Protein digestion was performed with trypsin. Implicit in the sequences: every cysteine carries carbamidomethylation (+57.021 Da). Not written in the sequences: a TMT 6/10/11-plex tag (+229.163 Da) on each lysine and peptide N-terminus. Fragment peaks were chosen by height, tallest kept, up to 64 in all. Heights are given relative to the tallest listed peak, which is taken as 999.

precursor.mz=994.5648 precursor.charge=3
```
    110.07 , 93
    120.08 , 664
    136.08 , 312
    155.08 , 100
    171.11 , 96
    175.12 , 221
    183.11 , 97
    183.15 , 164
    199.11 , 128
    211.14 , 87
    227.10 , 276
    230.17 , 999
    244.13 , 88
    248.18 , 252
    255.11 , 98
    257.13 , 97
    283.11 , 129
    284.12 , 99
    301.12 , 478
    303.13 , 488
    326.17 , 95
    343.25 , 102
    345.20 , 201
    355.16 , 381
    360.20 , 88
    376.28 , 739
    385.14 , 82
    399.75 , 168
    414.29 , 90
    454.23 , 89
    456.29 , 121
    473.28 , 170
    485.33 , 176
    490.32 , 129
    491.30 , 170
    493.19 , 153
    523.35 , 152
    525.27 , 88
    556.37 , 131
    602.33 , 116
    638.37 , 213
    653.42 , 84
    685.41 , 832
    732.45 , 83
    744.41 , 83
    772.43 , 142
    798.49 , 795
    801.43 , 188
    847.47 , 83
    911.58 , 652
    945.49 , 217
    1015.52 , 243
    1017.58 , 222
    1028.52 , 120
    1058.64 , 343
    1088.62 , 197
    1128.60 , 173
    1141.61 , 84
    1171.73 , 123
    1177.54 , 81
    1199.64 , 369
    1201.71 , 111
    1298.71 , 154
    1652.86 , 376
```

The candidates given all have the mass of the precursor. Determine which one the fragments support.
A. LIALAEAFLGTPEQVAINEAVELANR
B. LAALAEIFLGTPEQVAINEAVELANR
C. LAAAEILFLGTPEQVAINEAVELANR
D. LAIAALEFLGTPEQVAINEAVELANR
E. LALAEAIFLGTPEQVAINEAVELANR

C (LAAAEILFLGTPEQVAINEAVELANR). Match counts for b and y ions: 14 for A, 17 for B, 19 for C, 15 for D and 16 for E.

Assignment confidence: strong
Peak annotations: 230.17 whole tag | 685.41 b5+ | 798.49 b6+ | 120.08 F immonium | 911.58 b7+ | 355.16 PEQ internal | 1652.86 y15+ | 1199.64 y11+ | 1058.64 b8+ | 227.10 PE internal | 1015.52 y9+ | 175.12 y1+ | 485.33 b3+ | 1128.60 y10+ | 473.28 y4+ | 1298.71 y12+ | 772.43 y7+ | 556.37 b4+ | 199.11 TP internal | 1171.73 b9+ | 602.33 y5+ | 343.25 b1+ | 171.11 LG internal | 414.29 b2+ | 454.23 PEQV internal | 525.27 PEQVA internal | 360.20 y3+